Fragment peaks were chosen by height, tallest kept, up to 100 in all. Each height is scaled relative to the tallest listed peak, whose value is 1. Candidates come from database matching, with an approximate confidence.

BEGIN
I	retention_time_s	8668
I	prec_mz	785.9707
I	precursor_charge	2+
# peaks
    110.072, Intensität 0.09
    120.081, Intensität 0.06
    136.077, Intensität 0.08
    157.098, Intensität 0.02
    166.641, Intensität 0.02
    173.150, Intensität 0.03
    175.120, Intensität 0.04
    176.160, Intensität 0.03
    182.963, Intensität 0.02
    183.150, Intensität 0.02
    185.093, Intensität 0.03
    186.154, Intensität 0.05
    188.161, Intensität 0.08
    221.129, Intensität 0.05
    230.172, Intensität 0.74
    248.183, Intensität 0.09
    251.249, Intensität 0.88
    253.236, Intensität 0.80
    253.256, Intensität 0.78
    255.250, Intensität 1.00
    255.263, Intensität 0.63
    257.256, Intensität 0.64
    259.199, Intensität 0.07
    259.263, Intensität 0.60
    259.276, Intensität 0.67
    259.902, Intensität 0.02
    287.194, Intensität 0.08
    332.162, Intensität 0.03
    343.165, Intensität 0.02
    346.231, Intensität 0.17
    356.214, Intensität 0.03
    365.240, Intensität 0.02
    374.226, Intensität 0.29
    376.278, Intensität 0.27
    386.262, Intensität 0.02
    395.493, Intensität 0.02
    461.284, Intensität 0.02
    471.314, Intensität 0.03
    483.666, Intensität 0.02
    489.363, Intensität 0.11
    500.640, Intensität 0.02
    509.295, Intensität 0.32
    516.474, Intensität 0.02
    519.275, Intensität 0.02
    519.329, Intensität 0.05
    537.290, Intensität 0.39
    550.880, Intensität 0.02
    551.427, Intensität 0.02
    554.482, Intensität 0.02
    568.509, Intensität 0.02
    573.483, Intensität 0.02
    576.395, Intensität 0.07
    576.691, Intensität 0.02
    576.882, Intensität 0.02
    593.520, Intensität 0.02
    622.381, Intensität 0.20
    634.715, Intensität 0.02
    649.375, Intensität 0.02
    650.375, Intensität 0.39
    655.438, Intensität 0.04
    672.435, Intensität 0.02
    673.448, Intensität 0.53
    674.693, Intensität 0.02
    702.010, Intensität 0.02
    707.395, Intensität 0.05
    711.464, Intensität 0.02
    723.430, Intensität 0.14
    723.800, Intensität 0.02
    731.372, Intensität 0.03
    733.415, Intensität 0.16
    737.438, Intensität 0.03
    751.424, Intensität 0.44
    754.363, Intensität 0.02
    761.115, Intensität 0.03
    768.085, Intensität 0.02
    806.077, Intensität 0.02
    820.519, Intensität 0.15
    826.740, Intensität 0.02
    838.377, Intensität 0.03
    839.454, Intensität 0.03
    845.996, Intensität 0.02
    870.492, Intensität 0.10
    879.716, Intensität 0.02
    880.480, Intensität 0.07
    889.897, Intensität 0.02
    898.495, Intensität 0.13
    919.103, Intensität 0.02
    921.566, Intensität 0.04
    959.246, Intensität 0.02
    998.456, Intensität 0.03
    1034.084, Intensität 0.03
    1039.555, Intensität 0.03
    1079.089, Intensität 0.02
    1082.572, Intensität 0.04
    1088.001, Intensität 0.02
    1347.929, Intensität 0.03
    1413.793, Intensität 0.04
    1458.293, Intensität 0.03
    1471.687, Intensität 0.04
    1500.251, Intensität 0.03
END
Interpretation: (tmt)-GSYLTFPSLK(tmt)
Estimated confidence: firm
PTMs: a TMT 6/10/11-plex tag on the N-terminus and a TMT 6/10/11-plex tag on K10
Chemical formula: C69[13C]8H121N13[15N]2O19
Theoretical neutral mass: 1569.9172 Da
Precursor mass error: +6.1 ppm
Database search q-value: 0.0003
Source protein: Cadherin EGF LAG seven-pass G-type receptor 1 (MGAL_10B058960, A0A8B6F1B6)
Location: 1466-1475
Residues whose order the peaks leave open: none
Peak identities: 120.081 immonium F | 136.077 immonium Y | 230.172 whole tag | 259.199 a1 | 287.194 b1 | 332.162 internal-FPS | 346.231 a2 | 356.214 b2-H2O | 374.226 b2 | 376.278 y1 | 461.284 y6 2+ | 489.363 y2 | 509.295 a3 | 519.275 b3-H2O | 537.290 b3 | 576.395 y3 | 622.381 a4 | 650.375 b4 | 655.438 y4-H2O | 673.448 y4 | 723.430 a5 | 733.415 b5-H2O | 751.424 b5 | 820.519 y5 | 870.492 a6 | 880.480 b6-H2O | 898.495 b6 | 921.566 y6 | 1082.572 b8

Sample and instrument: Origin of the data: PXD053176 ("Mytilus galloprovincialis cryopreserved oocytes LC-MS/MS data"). The biological material was derived from Mytilus galloprovincialis. Recorded for this sample: material: oocytes; multiplexed conditions: seawater control, DMSO 1.5 M, ethylene glycol 1.5 M, each cryoprotectant with flash freezing or monitored slow freezing; fraction: 8. The protease used was trypsin. The instrument in this experiment was LTQ Orbitrap Elite.